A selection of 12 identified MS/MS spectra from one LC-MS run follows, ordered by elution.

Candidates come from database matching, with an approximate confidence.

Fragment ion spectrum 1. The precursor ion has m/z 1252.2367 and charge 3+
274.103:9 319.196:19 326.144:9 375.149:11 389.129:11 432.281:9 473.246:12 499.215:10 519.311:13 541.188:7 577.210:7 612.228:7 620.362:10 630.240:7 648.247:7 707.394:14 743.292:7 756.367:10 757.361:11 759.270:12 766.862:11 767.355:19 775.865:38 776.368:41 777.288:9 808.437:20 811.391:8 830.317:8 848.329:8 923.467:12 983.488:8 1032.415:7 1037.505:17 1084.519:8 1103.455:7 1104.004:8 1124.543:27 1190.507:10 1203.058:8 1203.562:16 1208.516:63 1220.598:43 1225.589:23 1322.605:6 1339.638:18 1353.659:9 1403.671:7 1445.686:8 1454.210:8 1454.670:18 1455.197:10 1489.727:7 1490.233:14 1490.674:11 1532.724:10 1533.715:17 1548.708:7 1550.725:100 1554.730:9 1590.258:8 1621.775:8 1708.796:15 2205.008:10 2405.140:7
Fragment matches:
y3 +ATK: 319.196
y4 +L: 432.281
y5 +S: 519.311
y6 +T: 620.362
y7 +S: 707.394
y8 +T: 808.437
y9 +D: 923.467
y10 +N: 1037.505
y11 +S: 1124.543
y12 +T: 1225.589
y13 +N: 1339.638
y15 +PN: 1550.725
y15^2+: 775.865
y16 +A: 1621.775
y16^2+: 811.391
y17 +S: 1708.796
y22^2+: 1104.004
y24 +PT: 2405.140
y24^2+: 1203.058
y28^2+: 1403.671
y29^2+ +T: 1454.210
y30^2+ +A: 1489.727
b4: 375.149
b6 +SD: 577.210
b7 +A: 648.247
b8 +E: 777.288
b9 +A: 848.329
b16: 1548.708
b23: 2205.008
y13-NH3: 1322.605
y15-H2O: 1532.724
y15-NH3: 1533.715
y15-H2O^2+: 766.862
y15-NH3^2+: 767.355
y29-NH3^2+: 1445.686
b7-H2O: 630.240
b8-H2O: 759.270
b9-H2O: 830.317
b11-H2O: 1032.415
b12-H2O: 1103.455
int. ADS: 274.103
int. PNN: 326.144
int. ADSD: 389.129
int. PANTD: 499.215
y15^2+ M+1: 776.368
y24^2+ M+1: 1203.562
y30^2+ M+1: 1490.233
Ranking:
  STADSDAEATTATKPTPANTDSAPNNTSNDTSTSLATK [high, 99%]
Mods: none | Elemental formula: C149H244N44O69 | Bonds covered: 22 of 37

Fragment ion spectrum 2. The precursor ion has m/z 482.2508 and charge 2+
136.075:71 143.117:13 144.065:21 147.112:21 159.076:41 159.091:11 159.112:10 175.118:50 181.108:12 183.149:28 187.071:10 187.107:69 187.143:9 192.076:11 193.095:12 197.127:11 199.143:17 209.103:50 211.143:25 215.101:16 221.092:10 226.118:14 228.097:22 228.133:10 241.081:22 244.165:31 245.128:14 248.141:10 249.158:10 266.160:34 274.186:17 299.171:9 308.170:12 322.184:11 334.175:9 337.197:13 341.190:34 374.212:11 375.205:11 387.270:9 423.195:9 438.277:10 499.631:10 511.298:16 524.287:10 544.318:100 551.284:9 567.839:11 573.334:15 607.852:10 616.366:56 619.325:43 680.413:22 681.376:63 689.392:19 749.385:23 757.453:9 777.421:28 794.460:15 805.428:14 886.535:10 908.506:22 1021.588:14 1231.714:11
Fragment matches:
y1 +K: 147.112
y2 +P: 244.165
y3 +M: 375.205
y5 +PF: 619.325
y7 +SV: 805.428
b2 +SA: 159.076
b3-H2O: 228.097
Ranking:
  SASVPFMPK [fairly high, 90%]
Mods: none | Elemental formula: C44H70N10O12S | Bonds covered: 5 of 8

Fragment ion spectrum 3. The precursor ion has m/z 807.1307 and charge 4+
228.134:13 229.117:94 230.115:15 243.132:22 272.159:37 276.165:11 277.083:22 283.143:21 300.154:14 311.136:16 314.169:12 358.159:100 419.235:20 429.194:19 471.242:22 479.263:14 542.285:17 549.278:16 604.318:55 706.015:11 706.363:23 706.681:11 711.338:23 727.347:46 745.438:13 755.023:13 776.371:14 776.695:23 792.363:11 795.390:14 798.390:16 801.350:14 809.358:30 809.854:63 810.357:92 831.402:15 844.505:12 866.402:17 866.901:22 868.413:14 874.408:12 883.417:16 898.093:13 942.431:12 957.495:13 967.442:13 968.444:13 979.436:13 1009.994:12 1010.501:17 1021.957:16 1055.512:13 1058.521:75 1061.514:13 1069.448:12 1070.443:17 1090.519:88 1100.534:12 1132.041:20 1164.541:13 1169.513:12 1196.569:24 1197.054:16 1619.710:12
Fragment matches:
y6: 604.318
y10^2+: 479.263
y16^2+: 883.417
y20^2+: 1090.519
y20^3+: 727.347
b2 +DI: 229.117
b3 +E: 358.159
b4 +L: 471.242
b5 +A: 542.285
y16-H2O^2+: 874.408
y20-CH4SO^2+: 1058.521
int. AEV: 300.154
int. ELA: 314.169
int. AEVE: 429.194
Ranking:
  DIELAEVEM(ox)PGLM(ox)AC(cam)REEYGPAKPFGGAR [fairly high, 90%]
Mods: oxidation on M9, oxidation on M13 and carbamidomethylation on C15 | Elemental formula: C138H217N37O46S3 | Bonds covered: 8 of 28

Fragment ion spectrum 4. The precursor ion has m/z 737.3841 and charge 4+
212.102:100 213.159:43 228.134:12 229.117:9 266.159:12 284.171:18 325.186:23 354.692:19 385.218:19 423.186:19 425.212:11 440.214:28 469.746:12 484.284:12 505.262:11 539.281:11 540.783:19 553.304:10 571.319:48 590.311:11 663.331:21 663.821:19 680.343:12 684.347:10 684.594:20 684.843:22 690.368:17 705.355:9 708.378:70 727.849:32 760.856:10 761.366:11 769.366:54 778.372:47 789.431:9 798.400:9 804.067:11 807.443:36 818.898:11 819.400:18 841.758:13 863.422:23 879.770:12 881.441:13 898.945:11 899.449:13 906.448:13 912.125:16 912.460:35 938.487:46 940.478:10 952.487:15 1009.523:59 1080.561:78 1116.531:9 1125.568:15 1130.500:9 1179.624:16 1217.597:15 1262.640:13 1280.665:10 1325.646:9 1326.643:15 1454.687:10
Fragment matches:
y2 +HK: 284.171
y3 +T: 385.218
y4 +V: 484.284
y5 +S: 571.319
y6 +H: 708.378
y6^2+: 354.692
y7 +V: 807.443
y8 +M: 938.487
y8^2+: 469.746
y9 +A: 1009.523
y9^2+: 505.262
y10 +A: 1080.561
y10^2+: 540.783
y11 +V: 1179.624
y11^2+: 590.311
y12 +T: 1280.665
y13^2+ +E: 705.355
y22^3+: 804.067
y23^3+ +L: 841.758
y24^3+ +N: 879.770
y25^3+ +P: 912.125
y25^4+: 684.347
b2 +VI: 213.159
y2-H2O: 266.159
y5-H2O: 553.304
y6-H2O: 690.368
y7-H2O: 789.431
y14-NH3^2+: 761.366
int. PN: 212.102
int. NL: 228.134
int. LD: 229.117
int. IPN: 325.186
int. HSVT: 425.212
int. PNLD: 440.214
int. PNLDV: 539.281
y25^4+ M+1: 684.594
y25^4+ M+2: 684.843
y25^3+ M+1: 912.460
Ranking:
  VIPNLDVFRPADAEETVAAMVHSVTHK [high, 99%]
Mods: none | Elemental formula: C130H208N36O40S | Bonds covered: 16 of 26

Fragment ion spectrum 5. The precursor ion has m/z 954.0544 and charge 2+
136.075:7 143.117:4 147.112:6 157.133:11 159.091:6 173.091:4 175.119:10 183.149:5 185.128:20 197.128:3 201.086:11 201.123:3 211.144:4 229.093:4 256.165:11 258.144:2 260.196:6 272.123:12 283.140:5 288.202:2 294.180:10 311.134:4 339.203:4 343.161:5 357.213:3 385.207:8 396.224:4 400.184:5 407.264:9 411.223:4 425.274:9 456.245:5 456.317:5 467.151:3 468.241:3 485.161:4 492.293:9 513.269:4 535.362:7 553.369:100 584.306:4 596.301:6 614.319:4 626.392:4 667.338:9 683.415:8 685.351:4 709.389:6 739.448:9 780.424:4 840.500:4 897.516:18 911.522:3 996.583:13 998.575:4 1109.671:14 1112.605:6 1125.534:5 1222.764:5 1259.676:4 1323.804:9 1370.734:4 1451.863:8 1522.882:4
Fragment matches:
y1 +K: 147.112
y2 +L: 260.196
y4 +PV: 456.317
y5 +P: 553.369
y6 +W: 739.448
y7 +T: 840.500
y8 +G: 897.516
y9 +V: 996.583
y10 +I: 1109.671
y11 +I: 1222.764
y12 +T: 1323.804
y14 +GA: 1451.863
y15 +A: 1522.882
b2 +AL: 185.128
b3 +A: 256.165
b4 +E: 385.207
b5 +A: 456.245
b6 +G: 513.269
b7 +A: 584.306
b8 +T: 685.351
b10 +II: 911.522
b8-H2O: 667.338
b9-H2O: 780.424
a2: 157.133
a4: 357.213
int. AT: 173.091
int. PV: 197.128
int. AE: 201.086
int. VGT: 258.144
int. AEA: 272.123
int. PPV: 294.180
int. PPVL: 407.264
imm W: 159.091
Ranking:
  ALAEAGATIIVGTWPPVLK [high, 99%]
Mods: none | Elemental formula: C90H147N21O24 | Bonds covered: 16 of 18

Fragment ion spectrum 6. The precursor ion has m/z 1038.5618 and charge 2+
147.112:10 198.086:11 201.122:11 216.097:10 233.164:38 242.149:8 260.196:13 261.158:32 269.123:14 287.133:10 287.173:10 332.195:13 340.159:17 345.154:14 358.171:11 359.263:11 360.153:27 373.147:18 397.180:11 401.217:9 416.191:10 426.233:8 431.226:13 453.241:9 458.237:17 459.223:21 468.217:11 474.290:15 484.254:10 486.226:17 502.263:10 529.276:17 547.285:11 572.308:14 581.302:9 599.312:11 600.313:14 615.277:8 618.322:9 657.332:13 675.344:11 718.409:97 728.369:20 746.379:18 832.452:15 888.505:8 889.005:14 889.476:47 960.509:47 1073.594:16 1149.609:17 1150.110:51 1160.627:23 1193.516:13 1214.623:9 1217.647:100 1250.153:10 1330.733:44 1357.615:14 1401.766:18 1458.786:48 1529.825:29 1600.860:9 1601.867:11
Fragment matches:
y1 +K: 147.112
y2 +L: 260.196
y3 +V: 359.263
y4 +D: 474.290
y6 +PF: 718.409
y7 +N: 832.452
y8 +G: 889.476
y9 +A: 960.509
y10 +I: 1073.594
y11 +S: 1160.627
y12 +G: 1217.647
y13 +I: 1330.733
y14 +A: 1401.766
y15 +G: 1458.786
y16 +A: 1529.825
y17 +A: 1600.860
b2 +FL: 261.158
b3 +A: 332.195
b6 +GSA: 547.285
b7 +A: 618.322
b8 +G: 675.344
b9 +A: 746.379
y11-NH3^2+: 572.308
b5-H2O: 458.237
b6-H2O: 529.276
b7-H2O: 600.313
b8-H2O: 657.332
b9-H2O: 728.369
a2: 233.164
int. AGS-H2O: 198.086
int. SI: 201.122
int. AGS: 216.097
int. LAG: 242.149
int. GNP: 269.123
int. AGSA: 287.133
int. AGNP: 340.159
int. PFD: 360.153
int. GNPF: 416.191
int. PFDV: 459.223
y17 M+1: 1601.867
Ranking:
  FLAGSAAGAIGSIAGNPFDVLK [high, 99%]
Mods: none | Elemental formula: C95H150N24O28 | Bonds covered: 18 of 21

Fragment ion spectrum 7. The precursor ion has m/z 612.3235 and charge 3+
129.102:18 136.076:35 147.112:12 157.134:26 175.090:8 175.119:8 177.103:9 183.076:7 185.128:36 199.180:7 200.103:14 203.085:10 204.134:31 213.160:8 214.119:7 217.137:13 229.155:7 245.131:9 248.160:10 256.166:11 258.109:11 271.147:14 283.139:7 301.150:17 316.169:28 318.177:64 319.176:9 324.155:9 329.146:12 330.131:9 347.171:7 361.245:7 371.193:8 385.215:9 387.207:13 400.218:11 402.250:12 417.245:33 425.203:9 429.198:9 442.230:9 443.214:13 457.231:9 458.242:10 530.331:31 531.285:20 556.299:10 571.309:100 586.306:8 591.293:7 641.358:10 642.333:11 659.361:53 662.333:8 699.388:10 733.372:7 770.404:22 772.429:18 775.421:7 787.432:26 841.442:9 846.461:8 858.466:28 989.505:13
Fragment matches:
y1 +K: 147.112
y2 +G: 204.134
y3 +N: 318.177
y4 +V: 417.245
y5 +L: 530.331
y7 +QE: 787.432
y8 +A: 858.466
y9 +M: 989.505
b2 +LA: 185.128
b3 +M: 316.169
b8: 699.388
b9 +F: 846.461
y1-H2O: 129.102
y3-NH3: 301.150
y4-NH3: 400.218
y6-H2O: 641.358
y7-NH3: 770.404
y7-H2O^2+: 385.215
y8-NH3: 841.442
a2: 157.134
int. AM-CO: 175.090
int. AQ: 200.103
int. AM: 203.085
int. LV: 213.160
int. VN: 214.119
int. ML-CO: 217.137
int. ML: 245.131
int. LAA: 256.166
int. QE: 258.109
int. AQE: 329.146
int. AAGF: 347.171
int. QEL: 371.193
int. AMLA: 387.207
int. AQEL: 442.230
Ranking:
  LAMLAAAGFMAQELVNGK [high, 99%]
Mods: none | Elemental formula: C81H135N21O23S2 | Bonds covered: 11 of 17

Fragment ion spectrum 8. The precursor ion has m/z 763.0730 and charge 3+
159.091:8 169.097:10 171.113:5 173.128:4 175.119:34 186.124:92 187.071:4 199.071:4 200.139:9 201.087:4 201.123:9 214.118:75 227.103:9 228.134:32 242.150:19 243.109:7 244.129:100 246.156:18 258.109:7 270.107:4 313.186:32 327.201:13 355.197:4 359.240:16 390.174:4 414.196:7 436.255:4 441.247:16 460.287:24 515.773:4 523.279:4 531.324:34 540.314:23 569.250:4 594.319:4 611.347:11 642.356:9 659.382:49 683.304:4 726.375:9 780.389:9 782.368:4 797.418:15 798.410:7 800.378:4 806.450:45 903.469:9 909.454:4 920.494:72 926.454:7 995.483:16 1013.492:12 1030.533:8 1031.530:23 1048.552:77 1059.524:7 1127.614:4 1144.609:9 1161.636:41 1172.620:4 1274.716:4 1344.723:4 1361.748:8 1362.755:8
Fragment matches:
y1 +R: 175.119
y2 +A: 246.156
y3 +L: 359.240
y4 +T: 460.287
y5 +A: 531.324
y6 +Q: 659.382
y7 +F: 806.450
y8 +N: 920.494
y9 +Q: 1048.552
y10 +L: 1161.636
y11 +I: 1274.716
y12 +S: 1361.748
b2 +NV: 214.118
b3 +V: 313.186
b4 +Q: 441.247
b5 +V: 540.314
b6 +A: 611.347
b7 +D: 726.375
b8 +A: 797.418
b9 +E: 926.454
b10 +S: 1013.492
y6-NH3: 642.356
y8-NH3: 903.469
y9-H2O: 1030.533
y9-NH3: 1031.530
y9-H2O^2+: 515.773
y10-NH3: 1144.609
y12-NH3: 1344.723
b6-NH3: 594.319
b8-NH3: 780.389
b10-H2O: 995.483
a2: 186.124
int. VA: 171.113
int. SI-CO: 173.128
int. AD: 187.071
int. VQ-CO: 200.139
int. AE: 201.087
int. SI: 201.123
int. VQ: 228.134
int. LQ: 242.150
int. QN: 243.109
int. ADA: 258.109
int. VVQ: 327.201
int. QNF: 390.174
int. QVAD: 414.196
y12 M+1: 1362.755
Ranking:
  NVVQVADAESILQNFQATLAR [high, 99%]
Mods: none | Elemental formula: C99H163N29O33 | Bonds covered: 19 of 20

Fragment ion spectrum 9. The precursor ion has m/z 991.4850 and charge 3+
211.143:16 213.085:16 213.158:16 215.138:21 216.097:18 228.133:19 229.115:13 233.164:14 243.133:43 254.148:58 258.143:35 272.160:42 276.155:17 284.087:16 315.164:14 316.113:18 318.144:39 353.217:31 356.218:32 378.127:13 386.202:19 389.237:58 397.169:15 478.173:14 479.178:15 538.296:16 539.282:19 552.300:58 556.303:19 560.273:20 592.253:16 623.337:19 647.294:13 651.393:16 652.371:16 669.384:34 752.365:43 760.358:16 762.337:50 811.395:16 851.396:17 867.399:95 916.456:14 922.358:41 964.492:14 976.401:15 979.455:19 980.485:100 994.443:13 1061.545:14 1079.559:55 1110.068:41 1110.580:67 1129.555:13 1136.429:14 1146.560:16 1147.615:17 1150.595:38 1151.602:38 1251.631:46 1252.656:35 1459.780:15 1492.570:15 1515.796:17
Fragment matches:
y2 +EK: 276.155
y3 +L: 389.237
y4 +Y: 552.300
y5 +A: 623.337
y6 +E: 752.365
y7 +D: 867.399
y8 +L: 980.485
y9 +V: 1079.559
y10 +A: 1150.595
y11 +T: 1251.631
b3 +GIT: 272.160
b6 +VNA: 556.303
b7 +I: 669.384
b11: 1146.560
y2-H2O: 258.143
y9-H2O: 1061.545
b3-H2O: 254.148
b4-H2O: 353.217
b6-H2O: 538.296
b6-NH3: 539.282
b7-H2O: 651.393
b7-NH3: 652.371
b8-H2O: 811.395
int. VL: 213.158
int. IT: 215.138
int. LD: 229.115
int. IE: 243.133
int. TVN: 315.164
int. DEA: 316.113
int. PGY: 318.144
int. TVNA: 386.202
int. C(cam)PGY: 478.173
int. DEAY: 479.178
int. PGYIE: 560.273
y10 M+1: 1151.602
Ranking:
  GITVNAIC(cam)PGYIESDMTAVLDEAYLEK [high, 99%]
Mods: carbamidomethylation on C8 | Elemental formula: C130H206N30O45S2 | Bonds covered: 14 of 26

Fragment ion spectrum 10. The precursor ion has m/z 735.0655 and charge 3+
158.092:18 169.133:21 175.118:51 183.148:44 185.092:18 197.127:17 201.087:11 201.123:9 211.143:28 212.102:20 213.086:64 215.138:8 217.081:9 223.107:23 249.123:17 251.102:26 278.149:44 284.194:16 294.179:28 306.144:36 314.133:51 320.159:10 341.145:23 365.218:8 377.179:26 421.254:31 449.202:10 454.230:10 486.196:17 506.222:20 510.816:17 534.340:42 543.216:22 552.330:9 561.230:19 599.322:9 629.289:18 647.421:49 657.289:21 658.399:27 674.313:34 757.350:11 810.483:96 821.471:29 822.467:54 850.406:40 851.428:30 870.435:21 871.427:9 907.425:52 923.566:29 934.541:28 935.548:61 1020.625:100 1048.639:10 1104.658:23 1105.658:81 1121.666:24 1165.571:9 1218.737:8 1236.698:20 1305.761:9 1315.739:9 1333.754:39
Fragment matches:
y1 +R: 175.118
y3 +FV: 421.254
y4 +L: 534.340
y5 +L: 647.421
y6 +Y: 810.483
y7 +L: 923.566
y8 +P: 1020.625
y8^2+: 510.816
y9 +T: 1121.666
y10 +D: 1236.698
y11 +P: 1333.754
b5: 561.230
b6 +I: 674.313
b8 +PV: 870.435
y1-NH3: 158.092
y9-NH3: 1104.658
y9-H2O^2+: 552.330
y11-H2O: 1315.739
b5-H2O: 543.216
b6-NH3: 657.289
int. PVP: 294.179
int. PDT: 314.133
int. PNE: 341.145
int. PNEI: 454.230
Ranking:
  YGPNEIPVPDTPLYLLFVR [high, 99%]
Mods: none | Elemental formula: C106H159N23O28 | Bonds covered: 12 of 18

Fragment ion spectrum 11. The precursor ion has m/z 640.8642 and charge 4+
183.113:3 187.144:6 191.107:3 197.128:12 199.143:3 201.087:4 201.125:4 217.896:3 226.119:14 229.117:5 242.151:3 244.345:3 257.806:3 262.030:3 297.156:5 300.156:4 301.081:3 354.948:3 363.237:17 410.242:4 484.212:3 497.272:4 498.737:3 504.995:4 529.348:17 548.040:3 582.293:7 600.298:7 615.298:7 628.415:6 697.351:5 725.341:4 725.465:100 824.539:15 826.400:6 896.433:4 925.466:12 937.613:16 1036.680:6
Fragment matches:
y4: 529.348
y5 +V: 628.415
y6 +P: 725.465
y6^2+: 363.237
y7 +V: 824.539
y8 +I: 937.613
y9 +V: 1036.680
b6: 600.298
b7 +P: 697.351
b9 +QA: 896.433
b6-H2O: 582.293
int. SL-H2O: 183.113
int. VP: 197.128
int. VV: 199.143
int. EA: 201.087
int. SL: 201.125
int. PQ: 226.119
int. EV: 229.117
int. LQ: 242.151
int. PQA: 297.156
int. AEV: 300.156
int. LPQA: 410.242
int. PQALS: 497.272
Ranking:
  ADVNSLPQALSEAEVVIVPVLLQR [fairly high, 90%]
Mods: none | Elemental formula: C114H194N30O36 | Bonds covered: 9 of 23

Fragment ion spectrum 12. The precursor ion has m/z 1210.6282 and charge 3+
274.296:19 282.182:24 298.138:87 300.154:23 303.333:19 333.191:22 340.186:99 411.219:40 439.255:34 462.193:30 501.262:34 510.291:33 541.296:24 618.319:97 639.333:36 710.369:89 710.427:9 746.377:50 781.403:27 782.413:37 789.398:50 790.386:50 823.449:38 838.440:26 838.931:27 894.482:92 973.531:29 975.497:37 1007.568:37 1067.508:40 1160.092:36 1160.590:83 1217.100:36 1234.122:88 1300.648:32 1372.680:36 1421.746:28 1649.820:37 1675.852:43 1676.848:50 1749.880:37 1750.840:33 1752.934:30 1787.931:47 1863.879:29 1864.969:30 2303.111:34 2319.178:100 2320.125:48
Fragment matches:
y2 +WK: 333.191
y6: 789.398
y8 +AL: 973.531
y15: 1749.880
y17^2+ +SI: 975.497
b3 +APL: 282.182
b4 +E: 411.219
b5 +V: 510.291
b7 +AE: 710.369
b8 +A: 781.403
b9 +L: 894.482
b10 +L: 1007.568
int. PEA: 298.138
int. EVA: 300.154
int. PLE: 340.186
int. PLEV: 439.255
int. PLEVAE: 639.333
Ranking:
  APLEVAEALLAAYPEAASITNNYGNLALHFTAWK [fairly high, 90%]
Mods: none | Elemental formula: C168H253N41O49 | Bonds covered: 12 of 33

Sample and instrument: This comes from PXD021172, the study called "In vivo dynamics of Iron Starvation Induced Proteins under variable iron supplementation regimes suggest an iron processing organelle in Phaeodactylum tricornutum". Taxonomy: Phaeodactylum tricornutum. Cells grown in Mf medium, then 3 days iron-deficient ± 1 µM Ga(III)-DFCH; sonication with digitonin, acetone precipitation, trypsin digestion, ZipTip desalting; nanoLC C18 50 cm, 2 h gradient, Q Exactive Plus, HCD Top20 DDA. Sample details: material: cells. The peptides come from proteins digested with trypsin. Data acquired on Q Exactive Plus.